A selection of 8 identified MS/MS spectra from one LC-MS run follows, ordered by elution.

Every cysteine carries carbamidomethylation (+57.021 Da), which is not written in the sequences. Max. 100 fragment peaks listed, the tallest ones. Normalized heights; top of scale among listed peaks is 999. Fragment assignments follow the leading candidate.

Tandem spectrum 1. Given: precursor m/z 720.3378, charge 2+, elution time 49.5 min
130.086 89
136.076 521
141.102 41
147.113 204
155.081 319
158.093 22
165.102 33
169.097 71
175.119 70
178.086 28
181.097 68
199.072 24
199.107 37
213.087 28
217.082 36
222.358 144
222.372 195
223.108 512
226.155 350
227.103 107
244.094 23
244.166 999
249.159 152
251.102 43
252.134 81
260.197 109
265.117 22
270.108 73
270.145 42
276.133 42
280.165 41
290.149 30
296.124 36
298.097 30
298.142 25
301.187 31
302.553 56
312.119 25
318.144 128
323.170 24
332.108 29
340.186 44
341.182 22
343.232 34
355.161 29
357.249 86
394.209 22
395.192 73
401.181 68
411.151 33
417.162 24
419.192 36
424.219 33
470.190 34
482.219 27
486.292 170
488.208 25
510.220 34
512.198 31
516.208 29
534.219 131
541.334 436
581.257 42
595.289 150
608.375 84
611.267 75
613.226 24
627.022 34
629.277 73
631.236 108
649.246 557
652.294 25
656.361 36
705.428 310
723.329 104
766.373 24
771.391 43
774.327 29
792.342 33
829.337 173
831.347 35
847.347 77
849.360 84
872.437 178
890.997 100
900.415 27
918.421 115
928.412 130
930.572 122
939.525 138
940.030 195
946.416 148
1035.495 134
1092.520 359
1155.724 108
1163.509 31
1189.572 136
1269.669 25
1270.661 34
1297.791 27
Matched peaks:
244.166	y2
649.246	int. PGYTDD
136.076	imm. Y
223.108	a2
541.334	y5
1092.520	y10
226.155	y2-H2O
147.113	y1
872.437	y8
595.289	y11 2+
1189.572	y11
1035.495	y9
534.219	int. PGYTD
318.144	int. YPG
130.086	y1-NH3
771.391	y7
251.102	b2
656.361	y6
419.192	int. PGYT
343.232	y3
332.108	int. TDD
Match: SYPGYTDDPTVPK
Certainty: 0.99
Matched intensity: 49%; Stretches of unproven order: S1-Y2, P9-T10
Apparently also in the isolation window: ASEEAAPATATPPAEGEAAPKPKPPPIGPK/4 at m/z 720.13, with y3 301.187, b4 417.162, y6 608.375, y7 705.428, y9 930.572, y11 1155.724, y13 1297.791

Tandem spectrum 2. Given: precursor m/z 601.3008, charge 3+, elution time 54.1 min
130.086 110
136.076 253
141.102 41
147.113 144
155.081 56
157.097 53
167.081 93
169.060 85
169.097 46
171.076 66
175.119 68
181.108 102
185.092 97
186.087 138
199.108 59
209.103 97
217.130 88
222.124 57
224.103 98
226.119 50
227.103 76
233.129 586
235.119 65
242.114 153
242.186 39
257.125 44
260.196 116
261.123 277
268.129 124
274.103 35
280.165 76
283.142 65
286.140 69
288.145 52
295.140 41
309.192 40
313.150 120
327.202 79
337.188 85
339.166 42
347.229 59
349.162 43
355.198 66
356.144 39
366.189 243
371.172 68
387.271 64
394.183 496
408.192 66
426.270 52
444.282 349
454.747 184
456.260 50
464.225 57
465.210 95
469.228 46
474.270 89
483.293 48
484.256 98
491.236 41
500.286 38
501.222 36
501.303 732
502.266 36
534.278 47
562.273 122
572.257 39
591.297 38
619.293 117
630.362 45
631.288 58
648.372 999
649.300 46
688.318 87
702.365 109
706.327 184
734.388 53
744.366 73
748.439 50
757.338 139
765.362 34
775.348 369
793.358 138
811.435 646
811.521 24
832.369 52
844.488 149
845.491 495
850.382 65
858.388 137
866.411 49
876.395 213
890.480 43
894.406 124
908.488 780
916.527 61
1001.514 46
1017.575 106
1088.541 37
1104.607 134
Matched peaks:
648.372	y6
908.488	y8
501.303	y5
811.435	y7
233.129	int. PY-CO
394.183	b4
775.348	b9-H2O
444.282	y4
261.123	int. PY
136.076	imm. Y
366.189	a4
876.395	b10-H2O
454.747	y8 2+
706.327	b8
242.114	int. GPS
147.113	y1
793.358	b9
186.087	b2
268.129	int. STP-H2O
894.406	b10
562.273	b6
313.150	int. PAGS
619.293	b7
260.196	y2
130.086	y1-NH3
181.108	int. AH-CO
224.103	int. GPS-H2O
185.092	int. PS
209.103	int. AH
465.210	int. PYFG
167.081	int. PS-H2O
688.318	b8-H2O
169.060	b2-NH3
286.140	int. STP
355.198	int. GPSL
408.192	int. PYF
235.119	int. HP
347.229	y3
199.108	int. TP
155.081	int. GP
157.097	int. PS-CO
426.270	y4-H2O
226.119	int. PAG
866.411	a10
483.293	y5-H2O
534.278	a6
169.097	int. PA
649.300	int. PYFGPS
630.362	y6-H2O
257.125	b3
890.480	y8-H2O
141.102	int. PA-CO
491.236	b5
242.186	y2-H2O
591.297	a7
765.362	a9
Match: GQAHPAGSSTPYFGPSLK
Certainty: 0.99
Matched intensity: 74%; Stretches of unproven order: G1-Q2

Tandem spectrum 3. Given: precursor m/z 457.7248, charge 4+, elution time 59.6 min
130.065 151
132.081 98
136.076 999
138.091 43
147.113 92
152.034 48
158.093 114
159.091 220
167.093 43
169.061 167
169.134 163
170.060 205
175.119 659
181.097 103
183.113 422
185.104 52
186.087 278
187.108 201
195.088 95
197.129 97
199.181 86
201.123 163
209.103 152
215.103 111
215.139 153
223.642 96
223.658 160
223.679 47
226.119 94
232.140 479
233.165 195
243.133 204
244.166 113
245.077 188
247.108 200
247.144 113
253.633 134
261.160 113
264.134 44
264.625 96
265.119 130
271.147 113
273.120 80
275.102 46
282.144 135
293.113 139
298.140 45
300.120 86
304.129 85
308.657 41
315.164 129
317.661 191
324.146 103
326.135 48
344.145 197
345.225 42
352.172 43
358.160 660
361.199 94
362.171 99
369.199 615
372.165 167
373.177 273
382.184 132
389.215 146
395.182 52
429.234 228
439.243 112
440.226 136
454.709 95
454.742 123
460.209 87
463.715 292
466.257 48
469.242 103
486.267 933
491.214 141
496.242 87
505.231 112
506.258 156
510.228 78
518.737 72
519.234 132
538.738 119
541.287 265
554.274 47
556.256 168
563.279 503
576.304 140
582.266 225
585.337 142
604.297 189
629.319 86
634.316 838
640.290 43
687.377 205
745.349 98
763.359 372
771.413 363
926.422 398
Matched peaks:
136.076	imm. Y
634.316	y6
358.160	b3
175.119	y1
369.199	y3
563.279	y5
232.140	y2
926.422	y8
763.359	y7
463.715	y8 2+
186.087	int. GQ
373.177	y7-H2O 2+
243.133	b2
187.108	int. DV-CO
344.145	int. EDV
233.165	int. FL-CO
317.661	y6 2+
604.297	b5
245.077	int. ED
556.256	y10 2+
506.258	y4
215.139	a2
491.214	int. EDVF
576.304	a5
293.113	int. YE
282.144	y5 2+
253.633	y4 2+
382.184	y7 2+
519.234	y9-NH3 2+
265.119	int. YE-CO
158.093	y1-NH3
261.160	int. FL
247.144	int. VF
215.103	int. DV
362.171	int. DVF
745.349	y7-H2O
195.088	int. GH
454.709	y8-H2O 2+
518.737	y9-H2O 2+
185.104	y3 2+
326.135	int. EDV-H2O
275.102	int. YE-H2O
167.093	int. GH-CO
352.172	y3-NH3
Match: IEDVFLGQYEAGHHGR
Certainty: 0.99
Matched intensity: 57%; Stretches of unproven order: I1-E2, V4-F5, G7-Q8

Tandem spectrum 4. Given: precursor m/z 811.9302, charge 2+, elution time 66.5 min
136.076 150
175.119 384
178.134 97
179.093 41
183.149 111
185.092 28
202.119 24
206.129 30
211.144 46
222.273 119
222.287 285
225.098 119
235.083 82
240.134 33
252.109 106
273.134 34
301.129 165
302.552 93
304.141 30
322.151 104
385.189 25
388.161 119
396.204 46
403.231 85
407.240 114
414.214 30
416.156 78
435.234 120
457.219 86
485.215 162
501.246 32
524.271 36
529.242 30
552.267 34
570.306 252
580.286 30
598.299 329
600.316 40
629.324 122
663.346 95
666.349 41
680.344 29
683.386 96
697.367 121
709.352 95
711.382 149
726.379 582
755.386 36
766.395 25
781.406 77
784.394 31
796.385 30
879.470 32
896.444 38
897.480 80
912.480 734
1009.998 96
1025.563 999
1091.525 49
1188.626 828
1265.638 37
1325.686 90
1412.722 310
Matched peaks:
1025.563	y9
1188.626	y10
912.480	y8
726.379	y6
175.119	y1
598.299	b5
1412.722	y12
570.306	a5
301.129	int. HY
485.215	int. PSHY
136.076	imm. Y
711.382	b6
629.324	y5
697.367	int. PSHYLV
435.234	b4
225.098	int. SH
388.161	int. SHY
407.240	a4
183.149	a2
322.151	int. PSH
683.386	a6
663.346	y11 2+
709.352	y6-NH3
1325.686	y11
403.231	y3
897.480	b8
211.144	b2
755.386	y13 2+
552.267	int. PPEID
273.134	int. HY-CO
501.246	int. SHYL
879.470	b8-H2O
304.141	int. PSH-H2O
580.286	b5-H2O
796.385	y7-NH3
414.214	int. HYL
185.092	int. PS
Match: LPSHYLVSPPEIDR
Certainty: 0.99
Matched intensity: 80%; Stretches of unproven order: V7-S8, P10-E11, I12-D13

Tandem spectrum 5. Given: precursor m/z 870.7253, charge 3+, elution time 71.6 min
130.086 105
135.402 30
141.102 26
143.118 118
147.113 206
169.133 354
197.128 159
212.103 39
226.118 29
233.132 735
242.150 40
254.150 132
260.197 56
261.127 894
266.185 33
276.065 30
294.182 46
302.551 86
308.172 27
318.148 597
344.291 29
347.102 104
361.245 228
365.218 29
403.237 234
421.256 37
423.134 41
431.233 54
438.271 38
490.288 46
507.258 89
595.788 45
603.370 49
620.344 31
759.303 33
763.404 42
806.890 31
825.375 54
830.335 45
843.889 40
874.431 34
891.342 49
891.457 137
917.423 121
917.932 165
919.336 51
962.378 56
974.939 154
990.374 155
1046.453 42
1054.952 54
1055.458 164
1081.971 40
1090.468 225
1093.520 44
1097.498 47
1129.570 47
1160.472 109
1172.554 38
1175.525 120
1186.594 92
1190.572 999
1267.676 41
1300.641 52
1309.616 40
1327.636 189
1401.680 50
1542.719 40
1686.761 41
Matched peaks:
1190.572	y10
261.127	b2
233.132	a2
318.148	b3
403.237	a4
361.245	y3
1090.468	y19 2+
147.113	y1
1327.636	y11
917.932	y16 2+ M+1
197.128	b2-CH4SO
974.939	y17 2+
891.457	y7
254.150	b3-CH4SO
917.423	y16 2+
1175.525	y21 2+
130.086	y1-NH3
347.102	int. ACD
260.197	y2
1054.952	y18 2+
431.233	b4
603.370	y5
490.288	y4
595.788	y10 2+
1093.520	y9
763.404	y6
1686.761	y15
423.134	int. CDF
242.150	int. GIA
1309.616	y11-H2O
1542.719	y13
843.889	y15 2+
1172.554	y10-H2O
438.271	b5-CH4SO
874.431	y7-NH3
276.065	int. CD
Match: M[Oxidation]LGIACDFGSSQHPSDQCLETLK
Certainty: 0.99
Matched intensity: 74%; Stretches of unproven order: M1-L2, G9-S10, S11-Q12, S15-D16

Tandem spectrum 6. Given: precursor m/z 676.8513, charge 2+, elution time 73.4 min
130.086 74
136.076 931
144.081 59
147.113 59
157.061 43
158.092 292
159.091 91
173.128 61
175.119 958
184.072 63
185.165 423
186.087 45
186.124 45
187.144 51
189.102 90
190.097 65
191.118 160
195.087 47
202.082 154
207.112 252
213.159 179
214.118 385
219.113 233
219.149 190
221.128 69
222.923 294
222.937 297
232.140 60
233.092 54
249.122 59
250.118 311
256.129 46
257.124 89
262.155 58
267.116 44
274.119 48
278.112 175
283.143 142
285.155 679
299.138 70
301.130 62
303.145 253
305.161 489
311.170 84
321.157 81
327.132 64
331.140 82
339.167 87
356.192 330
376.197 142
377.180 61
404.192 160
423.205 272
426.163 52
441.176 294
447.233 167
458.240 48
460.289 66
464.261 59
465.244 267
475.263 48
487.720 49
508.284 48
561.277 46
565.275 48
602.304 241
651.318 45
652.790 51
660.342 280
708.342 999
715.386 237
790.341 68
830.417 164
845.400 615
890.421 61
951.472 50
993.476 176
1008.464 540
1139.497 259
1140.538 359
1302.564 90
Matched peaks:
136.076	imm. Y
185.165	a2
1140.538	y10
465.244	y5
602.304	y6
715.386	y7
213.159	b2
993.476	y9
830.417	y8
130.086	y1-NH3
147.113	y1
426.163	int. FYD
Match: LVFYDLHGGGFK
Certainty: 0.99
Matched intensity: 21%; Stretches of unproven order: L1-V2, G8-F11
Apparently also in the isolation window: GGSFVNYYMYHGGTNFGR/3 at m/z 676.30, with y1 175.119, b3 202.082, y2 232.140, y6 651.318, y7 708.342, y8 845.400, y9 1008.464, y10 1139.497, y11 1302.564

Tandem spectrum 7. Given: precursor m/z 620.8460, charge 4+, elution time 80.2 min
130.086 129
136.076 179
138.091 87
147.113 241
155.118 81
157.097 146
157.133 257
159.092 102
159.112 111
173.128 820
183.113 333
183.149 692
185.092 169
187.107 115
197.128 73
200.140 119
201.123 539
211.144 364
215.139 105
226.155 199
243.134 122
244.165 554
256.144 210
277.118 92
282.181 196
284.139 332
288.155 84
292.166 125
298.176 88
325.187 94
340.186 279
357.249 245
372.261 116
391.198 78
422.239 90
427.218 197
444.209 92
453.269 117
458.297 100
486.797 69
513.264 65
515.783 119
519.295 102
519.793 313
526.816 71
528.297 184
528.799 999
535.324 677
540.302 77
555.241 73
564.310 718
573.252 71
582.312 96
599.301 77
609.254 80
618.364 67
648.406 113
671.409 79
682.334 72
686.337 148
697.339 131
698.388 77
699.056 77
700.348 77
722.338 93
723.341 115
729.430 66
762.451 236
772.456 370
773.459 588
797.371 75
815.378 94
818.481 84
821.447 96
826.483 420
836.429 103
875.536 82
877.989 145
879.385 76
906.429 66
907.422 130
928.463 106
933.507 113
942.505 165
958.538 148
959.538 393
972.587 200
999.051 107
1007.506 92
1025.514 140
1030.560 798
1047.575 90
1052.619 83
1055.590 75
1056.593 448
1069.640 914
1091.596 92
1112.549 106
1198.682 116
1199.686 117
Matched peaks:
1069.640	y9
173.128	a2
535.324	y4
244.165	y2
201.123	b2
183.113	b2-H2O
340.186	int. PLE
147.113	y1
762.451	y6
972.587	y8
226.155	y2-H2O
427.218	int. SPLE
282.181	b3-H2O
136.076	imm. Y
942.505	y16 2+
877.989	y15 2+
697.339	int. PLELED
130.086	y1-NH3
1199.686	y10 M+1
453.269	int. PLEL
372.261	y3
1198.682	y10
933.507	y16-H2O 2+
648.406	y5
999.051	y17 2+
519.295	int. NLYK
821.447	y14 2+
582.312	int. PLELE
325.187	int. PLN
444.209	int. EDAK
422.239	int. PPLN
1047.575	y18 2+
298.176	int. SPL
288.155	int. TVS
1052.619	y9-NH3
875.536	y7
391.198	int. NLY
698.388	int. PPLNLY
486.797	y8 2+
729.430	int. PLNLYK
Match: VTVSPLELEDAKEPPLNLYKPK
Certainty: 0.99
Matched intensity: 41%; Stretches of unproven order: V1-T2, V3-S4, E9-K12

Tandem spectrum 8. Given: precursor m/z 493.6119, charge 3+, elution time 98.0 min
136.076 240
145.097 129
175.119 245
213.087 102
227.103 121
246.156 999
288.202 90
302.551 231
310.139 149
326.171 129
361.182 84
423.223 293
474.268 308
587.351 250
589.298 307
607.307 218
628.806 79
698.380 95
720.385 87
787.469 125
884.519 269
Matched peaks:
246.156	y2
474.268	y4
423.223	int. PPDL
884.519	y8
587.351	y5
175.119	y1
607.307	int. PPDLPS
310.139	int. PPD
145.097	a2
326.171	int. PDL
787.469	y7
213.087	int. PD
361.182	y3
Match: TAPPDLPSLLLDAR
Certainty: 0.99
Matched intensity: 73%; Stretches of unproven order: T1-L6, S8-L9

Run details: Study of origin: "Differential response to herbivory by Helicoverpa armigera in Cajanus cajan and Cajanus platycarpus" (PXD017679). Taxonomy: Cajanus cajan. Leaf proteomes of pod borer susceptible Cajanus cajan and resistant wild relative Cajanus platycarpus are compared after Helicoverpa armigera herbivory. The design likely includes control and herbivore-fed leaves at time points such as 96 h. Sample conditions: material: leaf. Digestion: trypsin. Acquisition was done on Q Exactive HF.